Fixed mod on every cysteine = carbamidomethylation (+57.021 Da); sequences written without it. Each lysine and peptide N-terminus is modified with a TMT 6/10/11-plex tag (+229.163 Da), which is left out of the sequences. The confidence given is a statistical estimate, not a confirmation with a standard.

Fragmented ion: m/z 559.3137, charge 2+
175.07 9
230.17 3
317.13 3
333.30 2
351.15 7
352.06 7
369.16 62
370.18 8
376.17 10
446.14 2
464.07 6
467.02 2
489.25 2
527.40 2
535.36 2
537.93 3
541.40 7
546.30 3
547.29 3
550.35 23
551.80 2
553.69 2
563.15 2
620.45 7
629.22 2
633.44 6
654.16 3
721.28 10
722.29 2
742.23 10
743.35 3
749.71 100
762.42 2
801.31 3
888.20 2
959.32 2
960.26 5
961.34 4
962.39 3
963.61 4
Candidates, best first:
1. SFVGEPPR, 99%
Modified residues: only the fixed ones
Chemical formula: C48[13C]4H81N12[15N]O14
Precursor error: -0.2 ppm
Explained intensity: 45%
Bonds covered: 6 of 7
Species: Mus musculus
Assigned peaks: 175.07 [y1]; 369.16 [y3]; 654.16 [y6]; 801.31 [y7]; 317.13 [b1]; 464.07 [b2]; 563.15 [b3]; 620.45 [b4]; 351.15 [y3-18]; 352.06 [y3-17]; 446.14 [b2-18]; 535.36 [a3]; 721.28 [a5]; 550.35 [parent-18^2+]; 370.18 [y3 13C]

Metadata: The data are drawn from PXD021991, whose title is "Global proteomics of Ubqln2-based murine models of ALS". The study's record names Homo sapiens and Mus musculus. Sample conditions: material: hippocampus; tmt channels: Ubqln2 knockout and wild type littermates mixed; method: TMT10-plex SPS-MS3, Orbitrap Fusion; fraction: 5. Proteins were cut into peptides with trypsin. Fragmentation by CID. Expect fragment mass errors of up to 0.5 m/z.